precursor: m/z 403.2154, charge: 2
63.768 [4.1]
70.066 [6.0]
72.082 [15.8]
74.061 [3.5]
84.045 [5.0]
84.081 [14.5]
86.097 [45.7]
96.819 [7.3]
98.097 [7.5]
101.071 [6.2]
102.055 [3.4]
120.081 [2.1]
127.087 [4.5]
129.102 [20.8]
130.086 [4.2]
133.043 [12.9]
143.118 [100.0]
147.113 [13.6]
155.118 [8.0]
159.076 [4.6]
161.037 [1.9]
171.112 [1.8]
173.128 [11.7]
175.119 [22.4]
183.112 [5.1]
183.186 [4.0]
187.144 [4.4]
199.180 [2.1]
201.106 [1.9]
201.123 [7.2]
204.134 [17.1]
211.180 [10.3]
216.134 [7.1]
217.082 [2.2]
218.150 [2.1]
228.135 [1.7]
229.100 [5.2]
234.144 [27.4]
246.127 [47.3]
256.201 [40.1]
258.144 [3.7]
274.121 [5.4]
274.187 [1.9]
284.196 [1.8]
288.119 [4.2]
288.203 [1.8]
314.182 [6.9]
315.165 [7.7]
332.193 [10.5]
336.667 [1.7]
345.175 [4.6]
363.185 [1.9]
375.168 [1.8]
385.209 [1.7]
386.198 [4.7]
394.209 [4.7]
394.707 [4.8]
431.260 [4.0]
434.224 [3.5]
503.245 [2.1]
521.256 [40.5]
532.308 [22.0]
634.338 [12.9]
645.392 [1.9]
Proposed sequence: C(cam)LTVQGK 99%
Molecular formula: C33H60N10O11S | Monoisotopic mass: 804.4164 Da | Precursor mass error: -0.2 ppm | Bonds covered: 6 of 6 | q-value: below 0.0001 | Order not fixed by the main ion series: none
Fragment ions:
147.113,y1
204.134,y2
332.193,y3
431.260,y4
216.134,y4++
532.308,y5
645.392,y6
274.121,b2
375.168,b3
129.102,y1-H2O
130.086,y1-NH3
314.182,y3-H2O
315.165,y3-NH3
258.144,y5-NH3++
133.043,a1
246.127,a2
394.209,precursor-H2O++
72.082,V immonium
74.061,T immonium
84.045,Q-NH3 immonium
84.081,K-NH3 immonium
86.097,L/I immonium
101.071,Q immonium
394.707,precursor-H2O++ isotope

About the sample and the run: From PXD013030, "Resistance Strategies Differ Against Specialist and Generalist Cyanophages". Sample details: organism: Synechococcus; treatment: cyanophage infection. The enzyme used for digestion was trypsin. MS2 spectra: HCD, acquired on Q Exactive.